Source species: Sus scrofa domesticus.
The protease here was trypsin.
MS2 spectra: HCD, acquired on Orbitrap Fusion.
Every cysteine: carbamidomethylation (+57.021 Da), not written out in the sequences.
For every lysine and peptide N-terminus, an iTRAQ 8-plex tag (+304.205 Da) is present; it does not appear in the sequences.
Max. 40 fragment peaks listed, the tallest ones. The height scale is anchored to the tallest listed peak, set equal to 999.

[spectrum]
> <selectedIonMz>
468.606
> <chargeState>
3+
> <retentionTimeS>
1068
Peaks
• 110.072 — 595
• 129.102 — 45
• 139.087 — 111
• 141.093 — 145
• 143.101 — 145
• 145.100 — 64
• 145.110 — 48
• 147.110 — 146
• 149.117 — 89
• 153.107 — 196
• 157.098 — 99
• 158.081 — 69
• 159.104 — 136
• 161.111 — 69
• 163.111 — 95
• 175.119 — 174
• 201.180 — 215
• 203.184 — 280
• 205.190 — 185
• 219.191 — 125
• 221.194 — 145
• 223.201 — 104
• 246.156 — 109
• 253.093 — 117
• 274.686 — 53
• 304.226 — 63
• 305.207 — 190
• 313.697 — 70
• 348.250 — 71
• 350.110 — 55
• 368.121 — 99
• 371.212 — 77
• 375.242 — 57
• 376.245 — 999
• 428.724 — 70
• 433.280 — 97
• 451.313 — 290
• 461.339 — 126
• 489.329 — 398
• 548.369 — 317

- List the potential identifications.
  AIHDDPK
Confidence: very strong, 99%

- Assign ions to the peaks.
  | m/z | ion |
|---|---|
| 451.31 | y1 |
| 548.37 | y2 |
| 274.69 | y2²⁺ |
| 376.25 | b1 |
| 489.33 | b2 |
| 313.70 | b3²⁺ |
| 371.21 | b4²⁺ |
| 428.72 | b5²⁺ |
| 348.25 | a1 |
| 461.34 | a2 |
| 253.09 | HD internal |
| 110.07 | imm(H) |
| 305.21 | cleaved tag |

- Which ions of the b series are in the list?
  b1, b2, b3, b4 and b5.